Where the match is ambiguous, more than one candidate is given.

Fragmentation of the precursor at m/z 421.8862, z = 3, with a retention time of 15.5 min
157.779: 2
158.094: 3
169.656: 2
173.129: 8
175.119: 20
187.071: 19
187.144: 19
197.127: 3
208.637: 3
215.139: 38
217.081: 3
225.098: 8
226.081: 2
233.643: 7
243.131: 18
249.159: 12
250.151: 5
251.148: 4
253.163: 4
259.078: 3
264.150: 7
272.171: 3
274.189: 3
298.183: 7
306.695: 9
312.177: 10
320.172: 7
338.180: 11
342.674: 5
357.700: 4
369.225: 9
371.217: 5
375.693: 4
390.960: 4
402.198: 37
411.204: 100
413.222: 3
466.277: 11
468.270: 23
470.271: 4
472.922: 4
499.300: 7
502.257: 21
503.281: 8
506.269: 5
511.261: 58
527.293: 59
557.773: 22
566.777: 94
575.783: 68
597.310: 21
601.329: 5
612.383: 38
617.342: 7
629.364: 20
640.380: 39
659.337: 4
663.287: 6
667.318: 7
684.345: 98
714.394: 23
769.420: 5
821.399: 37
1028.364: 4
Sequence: LESLHSEGVHR [very high]
Modifications: none; Elemental formula: C53H86N18O18; Monoisotopic mass: 1262.6367 Da; Precursor error: +0.0 ppm; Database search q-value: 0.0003; Measured neutral mass: 1262.637 Da; Stretches of unproven order: S3-L4, G8-V9
Annotation: 175.119 -> y1 | 312.177 -> y2 | 468.270 -> y4 | 597.310 -> y5 | 684.345 -> y6 | 342.674 -> y6²⁺ | 821.399 -> y7 | 411.204 -> y7²⁺ | 511.261 -> y9²⁺ | 575.783 -> y10²⁺ | 243.131 -> b2 | 158.094 -> y1-NH3 | 667.318 -> y6-NH3 | 402.198 -> y7-H2O²⁺ | 502.257 -> y9-H2O²⁺ | 566.777 -> y10-H2O²⁺ | 215.139 -> a2 | 187.071 -> internal EG | 217.081 -> internal ES | 225.098 -> internal HS | 251.148 -> internal LH | 320.172 -> internal SLH-H2O | 338.180 -> internal SLH

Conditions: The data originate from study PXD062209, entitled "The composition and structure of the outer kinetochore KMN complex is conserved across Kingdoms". The sample under study is from Arabidopsis thaliana. Affinity purification coupled to mass spectrometry in Arabidopsis cell suspension cultures was used to define the composition of the outer kinetochore KMN complex in plants. DSN1, CSM1 (N- and C-terminal GSrhino fusions) and KNL1 (N-terminal fusion) served as baits, each purified in triplicate. Interactors were filtered against a large control AP-MS dataset of non-related baits. Experimental condition: material: cell suspension culture; extract: GSrhino affinity purification, on-bead digest. The peptides result from digestion with trypsin. Data acquired on Q Exactive.